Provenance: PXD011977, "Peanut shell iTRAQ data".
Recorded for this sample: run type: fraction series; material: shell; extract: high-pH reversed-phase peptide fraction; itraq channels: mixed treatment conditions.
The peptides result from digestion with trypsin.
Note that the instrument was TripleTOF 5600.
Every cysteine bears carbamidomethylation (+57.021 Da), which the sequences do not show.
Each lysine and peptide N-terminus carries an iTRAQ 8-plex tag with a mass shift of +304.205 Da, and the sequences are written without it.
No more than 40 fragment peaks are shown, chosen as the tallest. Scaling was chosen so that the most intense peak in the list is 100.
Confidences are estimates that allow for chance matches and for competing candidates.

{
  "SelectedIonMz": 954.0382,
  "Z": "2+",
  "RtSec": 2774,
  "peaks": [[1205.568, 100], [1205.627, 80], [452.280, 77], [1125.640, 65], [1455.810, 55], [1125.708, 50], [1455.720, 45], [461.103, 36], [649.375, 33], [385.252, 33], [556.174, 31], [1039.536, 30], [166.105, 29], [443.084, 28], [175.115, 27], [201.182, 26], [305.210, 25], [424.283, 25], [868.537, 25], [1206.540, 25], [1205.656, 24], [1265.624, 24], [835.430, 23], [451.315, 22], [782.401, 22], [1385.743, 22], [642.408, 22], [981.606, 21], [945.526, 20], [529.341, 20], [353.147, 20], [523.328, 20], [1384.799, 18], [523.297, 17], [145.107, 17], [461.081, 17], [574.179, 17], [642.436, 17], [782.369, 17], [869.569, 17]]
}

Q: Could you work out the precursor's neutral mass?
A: The expression (m/z − 1.00728) × 2 evaluates to 1906.062 Da.

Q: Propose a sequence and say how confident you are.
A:
- FASGDGSLPELQILR, 99%

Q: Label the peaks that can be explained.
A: b1 (452.280) | b8 (1039.536) | a1 (424.283) | y7 (868.537) | b10 (1265.624) | b5 (782.401) | y8 (981.606) | prec-NH3++ (945.526) | y4 (529.341) | b2 (523.328) | y5 (642.436)

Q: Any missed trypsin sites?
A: Zero missed sites.

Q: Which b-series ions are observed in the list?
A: b1, b2, b5, b8 and b10.

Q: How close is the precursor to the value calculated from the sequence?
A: Expected m/z 954.0306; deviation +7.9 ppm.

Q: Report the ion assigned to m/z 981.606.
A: mz=981.606; ion=y8; description=the last 8 residues (LPELQILR), charge 1+